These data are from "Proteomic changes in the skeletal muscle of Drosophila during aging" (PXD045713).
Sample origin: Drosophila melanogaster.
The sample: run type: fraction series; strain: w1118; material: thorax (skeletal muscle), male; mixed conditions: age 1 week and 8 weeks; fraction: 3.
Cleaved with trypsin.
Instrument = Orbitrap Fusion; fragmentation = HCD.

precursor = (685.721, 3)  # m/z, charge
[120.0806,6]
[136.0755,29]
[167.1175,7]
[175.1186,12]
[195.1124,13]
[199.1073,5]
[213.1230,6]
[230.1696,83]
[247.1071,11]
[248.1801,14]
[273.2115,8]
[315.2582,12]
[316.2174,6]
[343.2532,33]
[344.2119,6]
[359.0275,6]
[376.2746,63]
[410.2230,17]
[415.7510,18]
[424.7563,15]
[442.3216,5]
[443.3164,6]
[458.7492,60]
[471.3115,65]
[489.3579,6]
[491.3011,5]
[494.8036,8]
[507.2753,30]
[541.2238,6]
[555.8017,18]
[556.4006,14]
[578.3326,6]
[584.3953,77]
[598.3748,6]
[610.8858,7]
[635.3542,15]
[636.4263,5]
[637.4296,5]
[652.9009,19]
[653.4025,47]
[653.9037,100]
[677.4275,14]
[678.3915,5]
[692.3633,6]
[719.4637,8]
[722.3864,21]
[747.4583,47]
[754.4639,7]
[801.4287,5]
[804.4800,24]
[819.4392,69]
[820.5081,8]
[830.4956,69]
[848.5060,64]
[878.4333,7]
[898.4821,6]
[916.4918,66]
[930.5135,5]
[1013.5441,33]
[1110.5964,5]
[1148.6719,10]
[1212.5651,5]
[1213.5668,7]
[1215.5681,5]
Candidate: [TMT6plex]-LQIYTPPPPPSGSDK[TMT6plex]
Match probability: 0.99
Could also be: n/a
Monoisotopic mass: 2054.1454 Da | Bonds covered: 14 of 14 | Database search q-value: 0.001 | Precursor neutral mass: 2054.141 Da
Assigned peaks:
- intact tag, 230.1696
- b3, 584.3953
- b5-H2O, 830.4956
- y6, 819.4392
- y7, 916.4918
- b2, 471.3115
- b5, 848.5060
- y1, 376.2746
- y7^2+, 458.7492
- b4, 747.4583
- y8, 1013.5441
- b1, 343.2532
- y8^2+, 507.2753
- Imm-Y, 136.0755
- y5, 722.3864
- y9^2+, 555.8017
- y6^2+, 410.2230
- y4, 635.3542
- a3, 556.4006
- PP internal, 195.1124
- a1, 315.2582
- a5, 820.5081
- a4, 719.4637
- PP-CO internal, 167.1175
- a2, 443.3164
- y7-H2O, 898.4821
- y3, 578.3326
- PPSGSD internal, 541.2238
- TP internal, 199.1073
- y9, 1110.5964
- y2, 491.3011
- y6-H2O, 801.4287